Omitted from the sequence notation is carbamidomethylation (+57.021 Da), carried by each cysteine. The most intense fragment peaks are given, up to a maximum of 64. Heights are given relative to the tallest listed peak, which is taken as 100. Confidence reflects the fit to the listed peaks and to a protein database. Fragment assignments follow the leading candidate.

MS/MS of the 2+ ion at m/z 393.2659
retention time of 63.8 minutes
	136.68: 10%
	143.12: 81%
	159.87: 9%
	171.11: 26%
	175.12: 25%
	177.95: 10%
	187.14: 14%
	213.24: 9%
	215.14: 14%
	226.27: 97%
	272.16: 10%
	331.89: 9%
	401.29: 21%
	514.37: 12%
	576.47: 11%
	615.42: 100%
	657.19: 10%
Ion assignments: {"143.12": "a2", "171.11": "b2", "175.12": "y1", "187.14": "internal-TL-28", "215.14": "internal-TL", "272.16": "b3", "401.29": "y3", "514.37": "y4", "615.42": "y5"}
Proposed peptide: AVTLLLR
Chance of being right: 95%
Modifications: none
Theoretical neutral mass: 784.5171 Da
Mass error: +0.2 ppm
Share of listed intensity explained: 65%
Cleavages seen: 4 of 6
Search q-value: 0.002
Species: Chlamydomonas reinhardtii
Order not shown by the fragments: A1-V2

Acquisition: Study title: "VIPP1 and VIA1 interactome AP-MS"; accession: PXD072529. The study's record names Synechocystis sp. PCC 6803 and Chlamydomonas reinhardtii. The sample: extract: co-immunoprecipitation eluate, in-gel trypsin digest. Digested with trypsin. Fragmentation technique: HCD.